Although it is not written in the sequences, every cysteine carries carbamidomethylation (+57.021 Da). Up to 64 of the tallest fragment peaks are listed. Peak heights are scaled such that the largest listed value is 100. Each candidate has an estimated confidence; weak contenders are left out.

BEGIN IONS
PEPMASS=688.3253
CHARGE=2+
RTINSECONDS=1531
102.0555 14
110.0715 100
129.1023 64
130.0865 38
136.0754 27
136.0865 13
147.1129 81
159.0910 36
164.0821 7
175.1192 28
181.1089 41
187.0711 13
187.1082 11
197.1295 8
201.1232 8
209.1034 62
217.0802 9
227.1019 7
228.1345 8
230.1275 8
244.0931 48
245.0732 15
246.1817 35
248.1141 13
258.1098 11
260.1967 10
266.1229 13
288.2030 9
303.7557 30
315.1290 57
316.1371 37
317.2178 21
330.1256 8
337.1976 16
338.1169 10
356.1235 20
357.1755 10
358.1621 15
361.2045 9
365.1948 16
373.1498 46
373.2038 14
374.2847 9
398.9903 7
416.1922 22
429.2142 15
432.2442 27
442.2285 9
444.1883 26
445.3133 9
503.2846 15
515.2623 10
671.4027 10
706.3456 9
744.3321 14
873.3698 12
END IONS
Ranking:
  HAGVYTDEAADVK, 99%
PTMs: none
Formula: C59H90N16O22
Error: -4.0 ppm
Intensity explained: 54%
Backbone bonds with an ion: 9 of 12
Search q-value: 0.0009
Measured neutral mass: 1374.636 Da
Peak annotations: 110.0715 imm. H | 147.1129 y1 | 129.1023 y1-H2O | 209.1034 b2 | 181.1089 a2 | 130.0865 y1-NH3 | 246.1817 y2 | 136.0754 imm. Y | 432.2442 y4 | 416.1922 y8-NH3 2+ | 365.1948 b4 | 337.1976 a4 | 503.2846 y5 | 102.0555 imm. E | 744.3321 b7 | 266.1229 b3 | 187.0711 int AD | 248.1141 b3-H2O | 873.3698 b8 | 258.1098 int AAD | 357.1755 int AADV | 217.0802 int TD | 361.2045 y3 | 228.1345 int AGV

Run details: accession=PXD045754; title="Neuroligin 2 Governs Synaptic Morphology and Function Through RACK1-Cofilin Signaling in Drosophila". This sample is of Drosophila melanogaster origin. Experimental condition: extract: affinity pull-down. Digestion: trypsin. The measurements used Q Exactive as the mass spectrometer and HCD for fragmentation.